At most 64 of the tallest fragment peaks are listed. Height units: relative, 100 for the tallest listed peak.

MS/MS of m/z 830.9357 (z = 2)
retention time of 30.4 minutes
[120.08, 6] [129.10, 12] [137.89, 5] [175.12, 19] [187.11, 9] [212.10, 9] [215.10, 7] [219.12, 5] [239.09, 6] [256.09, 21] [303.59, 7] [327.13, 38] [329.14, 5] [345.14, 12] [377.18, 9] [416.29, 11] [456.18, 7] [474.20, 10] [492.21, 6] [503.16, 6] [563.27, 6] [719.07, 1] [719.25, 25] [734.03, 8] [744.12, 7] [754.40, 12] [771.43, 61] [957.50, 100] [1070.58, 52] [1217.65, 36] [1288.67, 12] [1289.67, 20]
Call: VDGTAFIGEPEEKLR
Confidence: 99%
Formula: C73H117N19O25
Precursor error: +6.0 ppm
Protein match: DNA-directed RNA polymerase subunit beta (PF1564, Q8U0M3)
Protein positions: 938-952
Observed mass: 1659.857 Da
Residues the ladder does not order: V1-D2, G3-T4, G8-E9, P10-E12, K13-L14
What each peak is: 120.08 (F immonium) | 175.12 (y1) | 187.11 (a2) | 215.10 (b2) | 345.14 (DGTA internal) | 377.18 (GTAF internal) | 416.29 (y3) | 754.40 (y6-NH3) | 771.43 (y6) | 957.50 (y8) | 1070.58 (y9) | 1217.65 (y10) | 1288.67 (y11)

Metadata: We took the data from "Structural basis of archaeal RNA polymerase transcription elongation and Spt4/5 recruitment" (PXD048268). The sample is from Pyrococcus furiosus. Structure-function study of archaeal RNA polymerase and Spt4/5 in Pyrococcus furiosus. Affinity purification-mass spectrometry compared His-tagged RNA polymerase (rpoD-tagged strain) pulldowns with a His-tag-only control strain to identify interacting proteins, four replicates each. Sample conditions: material: His-tag affinity eluate from cell lysate; genotype: His-tagged rpoD (RNA polymerase subunit D); treatment: pulldown bait: His-tagged RNA polymerase; time: 12 hours growth; medium: half-strength SME with yeast extract, peptone, pyruvate; setting: 95 °C, anaerobic. The proteins underwent trypsin digestion. Recorded on Q Exactive HF.